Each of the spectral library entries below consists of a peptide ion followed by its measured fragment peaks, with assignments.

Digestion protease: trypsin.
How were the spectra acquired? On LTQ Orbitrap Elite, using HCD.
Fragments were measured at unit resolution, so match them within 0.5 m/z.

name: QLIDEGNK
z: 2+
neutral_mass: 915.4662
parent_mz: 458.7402
mass: [101.09,129.13,130.13,147.13,196.19,197.15,214.16,224.18,225.08,226.15,229.16,242.10,244.13,245.13,261.14,283.19,310.30,318.18,337.29,338.22,402.31,429.25,432.00,441.05,443.38,447.22,448.39,449.93,452.31,453.26,544.23,562.28,563.27,581.37,638.35,675.38,676.36,752.41,753.35,788.45]
relInt: [4.8,24.2,7.3,10.7,18.7,23.2,21.0,14.9,9.9,7.3,6.5,7.5,4.2,7.0,6.0,5.6,4.0,17.5,5.9,8.8,4.6,6.7,6.2,11.8,4.9,23.0,5.4,100.0,13.6,4.6,3.7,53.0,12.9,4.6,3.6,35.9,11.2,4.9,6.0,4.0]
annotation: ["a1","y1-H2O",null,"y1",null,null,"a2","b2-H2O",null,null,null,"b2","y2-NH3",null,"y2",null,null,"y3","b3-H2O","b3-NH3",null,"y4-H2O",null,null,null,"y4","y4 iso1","precursor-H2O++","b4-H2O",null,"y5-H2O","y5","y5 iso1","b5-H2O","b6-H2O","y6","y6 iso1","b7-H2O","b7-NH3","y7"]
ID confidence: high

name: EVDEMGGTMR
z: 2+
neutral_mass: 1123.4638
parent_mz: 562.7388
mass: [129.04,136.08,175.11,183.12,185.14,201.14,211.15,213.08,229.17,235.13,236.19,245.09,251.17,252.08,263.07,283.15,306.01,326.22,327.14,344.12,422.12,427.34,437.16,437.96,455.17,464.18,492.20,521.26,522.17,530.03,544.24,652.30,653.34,781.37,843.45,844.39,845.44,861.49,896.41,897.40]
relInt: [8.5,12.9,9.5,26.4,11.9,49.3,16.7,7.0,10.4,19.9,8.6,46.9,24.8,11.2,13.2,9.6,7.0,24.6,8.1,10.5,11.7,7.0,7.7,7.0,15.8,13.7,8.0,100.0,21.3,7.1,9.3,53.4,14.6,24.8,17.5,10.9,12.2,7.3,66.8,29.3]
annotation: [null,null,"y1",null,null,"a2","b2-H2O",null,"b2",null,null,null,null,null,null,null,"y2","b3-H2O",null,"b3",null,null,null,null,"b4-H2O","y4",null,"y5","y5 iso1",null,null,"y6","y6 iso1","y7",null,null,null,null,"y8","y8 iso1"]
ID confidence: high

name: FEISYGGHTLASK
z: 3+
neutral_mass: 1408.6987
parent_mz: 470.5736
mass: [129.14,130.12,136.07,159.06,170.07,173.13,186.06,201.18,215.14,223.11,234.18,249.12,255.23,272.21,277.10,313.81,385.85,425.24,434.30,435.21,467.26,467.92,501.86,510.75,511.41,519.35,540.33,547.35,567.50,639.36,640.33,644.45,752.40,753.44,765.40,770.50,771.45,933.52,1020.64,1021.58]
relInt: [26.4,16.4,34.6,26.7,15.2,16.1,15.3,17.2,28.3,39.4,19.0,100.0,23.7,39.8,63.6,16.2,30.8,20.8,43.6,15.0,36.8,22.6,16.4,55.5,32.2,18.3,18.8,22.8,33.8,53.1,30.6,19.5,29.0,18.7,18.2,52.2,19.3,24.3,34.0,16.1]
annotation: ["y1-H2O",null,"Imm-Y",null,null,null,null,null,null,null,"y2","a2",null,null,"b2",null,"y8++",null,null,null,"y9++",null,"y10-H2O++","y10++",null,"y5",null,null,"y11++",null,null,null,"y8-H2O",null,null,"y8","y8 iso1","y9","y10","y10 iso1"]
ID confidence: high

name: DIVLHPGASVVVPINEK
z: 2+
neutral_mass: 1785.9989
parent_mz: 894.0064
mass: [147.12,226.16,229.08,242.16,258.21,270.04,325.14,328.20,341.18,390.29,412.33,441.20,454.21,511.26,550.40,578.37,579.26,583.36,600.36,601.26,605.49,610.33,665.04,674.08,681.93,699.37,747.53,769.64,803.43,872.41,885.19,989.78,1088.64,1112.70,1187.81,1188.74,1209.80,1210.79,1246.71,1347.82]
relInt: [12.0,9.8,18.0,25.3,9.4,11.6,9.5,46.9,31.9,25.8,10.6,16.6,16.3,15.1,26.3,45.1,10.5,9.6,100.0,29.4,9.0,23.2,24.7,22.2,10.9,9.0,10.1,8.7,10.1,9.5,9.3,10.3,20.2,16.3,58.4,22.4,82.3,38.2,10.1,16.7]
annotation: ["y1",null,"b2",null,"y2-H2O",null,null,"b3",null,"y3",null,"b4",null,null,"a5","b5","b5 iso1","y5-NH3","y5","y5 iso1","y12++",null,"y13-H2O++","y13++",null,"y6",null,null,"b8","b9-H2O","precursor-H2O++",null,"b11","y11","b12","b12 iso1","y12","y12 iso1",null,null]
ID confidence: high

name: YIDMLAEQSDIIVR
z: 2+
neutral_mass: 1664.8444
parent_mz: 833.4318
mass: [175.13,199.12,219.09,235.07,244.14,247.14,249.15,261.12,277.21,360.09,361.14,392.19,447.12,474.18,500.30,573.42,593.06,594.94,610.14,611.56,635.29,702.40,703.25,705.23,824.41,830.48,915.72,945.69,959.50,960.52,967.87,1030.58,1031.53,1143.73,1144.74,1199.62,1274.70,1275.88,1389.82,1390.70]
relInt: [17.2,14.1,15.9,13.7,16.4,28.0,55.7,19.4,24.9,36.7,19.6,76.2,14.3,15.6,29.2,16.3,14.2,17.3,14.8,18.2,28.3,29.9,22.8,14.7,16.2,32.9,15.5,17.9,61.4,20.7,18.7,100.0,45.7,53.5,13.7,16.6,25.6,14.4,32.7,34.6]
annotation: ["y1",null,null,null,null,null,"a2",null,"b2",null,null,"b3",null,null,"y4",null,null,null,null,null,null,"y6",null,null,"precursor-H2O++","y7",null,null,"y8","y8 iso1",null,"y9","y9 iso1","y10","y10 iso1",null,"y11","y11 iso1","y12","y12 iso1"]
ID confidence: high

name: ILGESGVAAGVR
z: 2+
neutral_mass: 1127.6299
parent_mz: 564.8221
mass: [120.11,171.09,175.05,187.02,199.23,200.18,227.17,228.13,274.13,284.16,300.13,305.21,331.25,385.26,387.19,402.22,413.25,435.30,442.92,473.30,474.33,499.24,508.37,546.41,547.37,555.94,572.41,573.42,629.39,630.32,716.47,717.43,845.47,846.49,884.49,885.49,902.53,903.54,1015.61,1016.71]
relInt: [2.0,1.8,7.6,3.2,58.9,4.0,26.1,2.6,2.0,7.4,5.2,6.0,3.2,4.5,2.4,5.8,3.2,2.7,2.7,14.2,1.7,2.9,5.8,9.3,3.5,1.9,4.2,2.0,14.3,3.1,35.2,8.0,7.8,3.1,4.3,2.5,100.0,40.1,12.4,5.3]
annotation: [null,null,"y1",null,"a2",null,"b2",null,"y2","b3",null,null,"y3",null,null,"y4","b4",null,null,"y5","y5 iso1",null,"y11++",null,null,null,"y6","y6 iso1","y7","y7 iso1","y8","y8 iso1","y9","y9 iso1","y10-H2O",null,"y10","y10 iso1","y11","y11 iso1"]
ID confidence: high